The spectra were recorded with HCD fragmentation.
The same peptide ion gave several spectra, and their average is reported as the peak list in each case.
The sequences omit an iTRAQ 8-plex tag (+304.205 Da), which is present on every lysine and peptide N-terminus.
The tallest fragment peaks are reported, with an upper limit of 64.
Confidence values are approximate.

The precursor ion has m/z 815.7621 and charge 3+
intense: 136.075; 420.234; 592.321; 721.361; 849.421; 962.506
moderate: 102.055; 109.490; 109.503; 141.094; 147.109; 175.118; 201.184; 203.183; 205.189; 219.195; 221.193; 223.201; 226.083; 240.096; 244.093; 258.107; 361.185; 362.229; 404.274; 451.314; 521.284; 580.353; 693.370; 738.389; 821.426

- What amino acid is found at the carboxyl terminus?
  Lysine, symbol K.

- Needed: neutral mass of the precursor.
  The neutral mass is 2444.264 Da, from (m/z − 1.00728) × 3.

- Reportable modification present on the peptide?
  No, none to report.

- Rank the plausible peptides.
  DTAEQIYAANENLQEK (0.99)

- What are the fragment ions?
  102.055 = Imm-E, 136.075 = Imm-Y, 226.083 = internal NE-H2O, 240.096 = internal EQ-H2O, 244.093 = internal NE, 258.107 = internal EQ, 420.234 = b1, 451.314 = y1, 521.284 = b2, 580.353 = y2, 592.321 = b3, 693.370 = a4, 721.361 = b4, 821.426 = a5, 849.421 = b5, 962.506 = b6